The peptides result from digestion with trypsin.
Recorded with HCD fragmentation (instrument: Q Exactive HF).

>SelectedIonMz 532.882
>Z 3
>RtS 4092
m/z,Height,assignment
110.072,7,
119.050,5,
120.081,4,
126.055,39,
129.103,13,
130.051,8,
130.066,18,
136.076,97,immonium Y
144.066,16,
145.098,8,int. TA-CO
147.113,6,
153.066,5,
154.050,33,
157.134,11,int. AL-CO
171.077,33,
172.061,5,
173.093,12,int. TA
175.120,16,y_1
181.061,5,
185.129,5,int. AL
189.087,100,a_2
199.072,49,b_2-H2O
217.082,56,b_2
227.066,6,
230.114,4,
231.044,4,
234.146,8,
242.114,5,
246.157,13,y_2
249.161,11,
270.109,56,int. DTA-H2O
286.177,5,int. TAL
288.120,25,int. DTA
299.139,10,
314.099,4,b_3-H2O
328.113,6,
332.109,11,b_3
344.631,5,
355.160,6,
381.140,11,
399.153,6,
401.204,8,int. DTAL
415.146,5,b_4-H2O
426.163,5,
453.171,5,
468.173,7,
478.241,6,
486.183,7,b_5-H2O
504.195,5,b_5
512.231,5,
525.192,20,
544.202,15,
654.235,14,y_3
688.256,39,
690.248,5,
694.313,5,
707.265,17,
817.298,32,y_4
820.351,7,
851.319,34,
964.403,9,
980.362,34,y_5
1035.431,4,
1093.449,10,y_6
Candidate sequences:
- SEDTALYYC[Glutathione]AR [45%]
- SEDTAIYYC[Glutathione]AR [45%]
Leucine and isoleucine cannot be told apart here.